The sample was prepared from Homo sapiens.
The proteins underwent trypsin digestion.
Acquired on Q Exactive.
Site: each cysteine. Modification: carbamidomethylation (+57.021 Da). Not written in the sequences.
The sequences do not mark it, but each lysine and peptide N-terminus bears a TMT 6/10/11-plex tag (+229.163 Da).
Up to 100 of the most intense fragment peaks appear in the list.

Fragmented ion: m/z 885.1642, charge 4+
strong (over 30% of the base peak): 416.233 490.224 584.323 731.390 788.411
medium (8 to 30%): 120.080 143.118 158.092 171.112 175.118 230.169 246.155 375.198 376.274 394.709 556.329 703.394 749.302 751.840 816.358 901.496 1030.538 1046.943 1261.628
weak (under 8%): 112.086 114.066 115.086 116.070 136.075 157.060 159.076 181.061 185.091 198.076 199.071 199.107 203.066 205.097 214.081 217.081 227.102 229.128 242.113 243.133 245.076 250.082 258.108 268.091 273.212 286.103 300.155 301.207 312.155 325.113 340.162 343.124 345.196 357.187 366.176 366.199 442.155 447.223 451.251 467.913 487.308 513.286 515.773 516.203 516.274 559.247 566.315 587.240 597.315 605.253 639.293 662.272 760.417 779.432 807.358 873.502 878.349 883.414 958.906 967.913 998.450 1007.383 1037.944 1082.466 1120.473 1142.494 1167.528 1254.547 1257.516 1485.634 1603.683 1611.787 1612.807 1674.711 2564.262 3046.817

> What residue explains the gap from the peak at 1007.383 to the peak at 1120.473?
Observed 113.090, residue mass 113.084, matched to leucine or isoleucine (L/I).

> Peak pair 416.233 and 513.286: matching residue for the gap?
The peaks are 97.053 apart, matching proline (P) with residue mass 97.053.

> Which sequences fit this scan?
1. ADPAFGLESSGIAGTTSDEPERIEESGN[+0.9840]DEAR: confident, 99%

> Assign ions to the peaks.
112.086 → imm(R-NH3)
120.080 → imm(F)
143.118 → internal GL-CO
158.092 → y1-NH3
159.076 → internal GT
171.112 → internal GL
175.118 → y1
199.071 → internal ES-H2O
199.107 → internal EP-CO
203.066 → internal SD
205.097 → internal FG
217.081 → internal ES
227.102 → internal EP
229.128 → y2-NH3
230.169 → whole tag
243.133 → internal LE
245.076 → internal DE
246.155 → y2
273.212 → a1
300.155 → internal GLE
301.207 → b1
357.187 → y3-H2O
375.198 → y3
416.233 → b2
447.223 → internal FGLE
490.224 → y4
513.286 → b3
556.329 → a4
566.315 → b4-H2O
584.323 → b4
587.240 → y5-H2O
605.253 → y5
662.272 → y6
703.394 → a5
731.390 → b5
749.302 → y7
751.840 → y13^2
760.417 → a6
788.411 → b6
807.358 → y14-H2O^2
816.358 → y14^2
873.502 → a7
878.349 → y8
901.496 → b7
958.906 → y17-H2O^2
967.913 → y17^2
1007.383 → y9
1030.538 → b8
1037.944 → y19-H2O^2
1046.943 → y19^2
1082.466 → y20^2
1120.473 → y10
1254.547 → y24^2
1261.628 → b11
1485.634 → y13-NH3

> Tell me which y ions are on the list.
y1, y2, y3, y4, y5, y6, y7, y8, y9, y10, y13, y14, y17, y19, y20 and y24.